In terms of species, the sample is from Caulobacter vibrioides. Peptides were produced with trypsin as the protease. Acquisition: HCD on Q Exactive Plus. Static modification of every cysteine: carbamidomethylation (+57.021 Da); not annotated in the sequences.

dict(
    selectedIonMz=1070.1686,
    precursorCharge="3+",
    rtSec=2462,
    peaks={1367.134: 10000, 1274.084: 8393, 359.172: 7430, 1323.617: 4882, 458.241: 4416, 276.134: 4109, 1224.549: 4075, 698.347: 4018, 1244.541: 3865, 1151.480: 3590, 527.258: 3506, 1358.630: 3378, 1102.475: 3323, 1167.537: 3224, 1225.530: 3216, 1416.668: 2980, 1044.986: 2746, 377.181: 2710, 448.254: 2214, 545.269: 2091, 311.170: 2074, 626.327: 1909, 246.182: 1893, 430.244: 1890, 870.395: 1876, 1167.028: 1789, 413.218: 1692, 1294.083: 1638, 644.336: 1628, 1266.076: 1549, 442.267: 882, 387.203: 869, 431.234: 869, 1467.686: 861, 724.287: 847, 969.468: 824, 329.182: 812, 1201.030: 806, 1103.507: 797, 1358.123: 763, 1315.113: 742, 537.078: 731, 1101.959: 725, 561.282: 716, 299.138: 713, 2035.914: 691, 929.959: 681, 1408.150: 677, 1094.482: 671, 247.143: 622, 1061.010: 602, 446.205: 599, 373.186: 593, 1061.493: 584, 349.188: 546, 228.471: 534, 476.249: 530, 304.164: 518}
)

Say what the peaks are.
{"246.182": "y2 +VK", "561.282": "y5 +EAD", "698.347": "y6 +H", "870.395": "y8 +GD", "969.468": "y9 +V", "929.959": "y16 2+", "1044.986": "y18 2+ +TE", "1167.028": "y20 2+ +ED", "1224.549": "y21 2+ +D", "1274.084": "y22 2+ +V", "1323.617": "y23 2+ +V", "1367.134": "y24 2+ +S", "1416.668": "y25 2+ +V", "276.134": "b3 +FGA", "377.181": "b4 +T", "476.249": "b5 +V", "1315.113": "y23-NH3 2+", "1358.123": "y24-H2O 2+", "1358.630": "y24-NH3 2+", "1408.150": "y25-NH3 2+", "359.172": "b4-H2O", "458.241": "b5-H2O", "545.269": "b6-H2O", "644.336": "b7-H2O", "349.188": "a4", "448.254": "a5", "329.182": "internal-GATV", "1167.537": "y20 2+ isotope"}

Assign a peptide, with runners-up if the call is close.
FGATVSVVDEDTEEEARYQIVGDHEADVK
Reliability: very high, 99%

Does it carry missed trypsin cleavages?
1 found, after R17.

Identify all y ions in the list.
y2, y5, y6, y8, y9, y16, y18, y20, y21, y22, y23, y24 and y25.

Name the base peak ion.
m/z 1367.134 is labelled y24 2+, which refers to the last 24 residues (SVVDEDTEEEARYQIVGDHEADVK), charge 2+.